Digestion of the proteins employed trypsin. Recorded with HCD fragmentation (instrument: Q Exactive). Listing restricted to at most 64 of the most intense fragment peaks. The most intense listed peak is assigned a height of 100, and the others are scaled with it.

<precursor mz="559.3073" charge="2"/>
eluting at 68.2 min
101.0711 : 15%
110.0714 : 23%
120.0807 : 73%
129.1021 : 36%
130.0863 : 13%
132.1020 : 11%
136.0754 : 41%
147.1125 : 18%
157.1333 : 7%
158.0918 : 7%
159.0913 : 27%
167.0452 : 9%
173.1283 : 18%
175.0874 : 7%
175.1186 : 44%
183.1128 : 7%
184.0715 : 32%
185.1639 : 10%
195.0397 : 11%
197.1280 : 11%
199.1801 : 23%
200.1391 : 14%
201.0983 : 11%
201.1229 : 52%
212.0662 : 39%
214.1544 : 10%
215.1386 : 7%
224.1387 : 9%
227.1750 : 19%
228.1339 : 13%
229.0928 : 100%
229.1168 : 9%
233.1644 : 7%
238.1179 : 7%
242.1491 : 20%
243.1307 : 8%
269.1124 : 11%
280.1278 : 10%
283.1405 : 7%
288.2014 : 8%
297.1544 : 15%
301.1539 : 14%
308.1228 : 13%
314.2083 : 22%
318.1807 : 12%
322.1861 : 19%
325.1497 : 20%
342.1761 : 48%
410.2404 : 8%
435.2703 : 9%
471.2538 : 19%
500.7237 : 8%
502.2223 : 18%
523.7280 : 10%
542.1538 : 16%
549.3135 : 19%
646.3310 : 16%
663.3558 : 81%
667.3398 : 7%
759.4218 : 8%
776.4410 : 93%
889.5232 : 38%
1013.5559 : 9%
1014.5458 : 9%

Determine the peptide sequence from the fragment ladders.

At charge 2+, a precursor m/z of 559.3073 gives a neutral mass of 1116.600 Da.

y ladder from the C-terminus, baseline water + proton = 19.018:
y1 175.1186: +156.1008 = R
y2 322.1861: +147.0675 = F
y3 435.2703: +113.0842 = L/I
y4 549.3135: +114.0432 = N
y5 663.3558: +114.0423 = N
y6 776.4410: +113.0852 = L/I
y7 889.5232: +113.0822 = L/I
Spacing between the final y ion and MH+: 228.08 = possibly M + P, or N + N

From a start of one proton (1.007), the b ions read from the N-terminal end:
b2 229.0928: +228.0855 = possibly M + P, or N + N
b3 342.1761: +113.0833 = L/I

Sequence with mass gaps: [228.0855]LLNNLFR. Any L could be I.

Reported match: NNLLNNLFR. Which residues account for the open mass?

228.0855 Da is NN, whose residues add up to 228.086.
Calculated mass 1116.604 Da; observed 1116.600 Da.

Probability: 99%
Fragment ions:
120.08 → imm F
158.09 → y_1-NH3
175.12 → y_1
199.18 → LL-CO internal
200.14 → NL-CO internal
201.10 → a_2
212.07 → b_2-NH3
227.18 → LL internal
228.13 → NL internal
229.09 → b_2
322.19 → y_2
325.15 → b_3-NH3
342.18 → b_3
435.27 → y_3
549.31 → y_4
646.33 → y_5-NH3
663.36 → y_5
776.44 → y_6
889.52 → y_7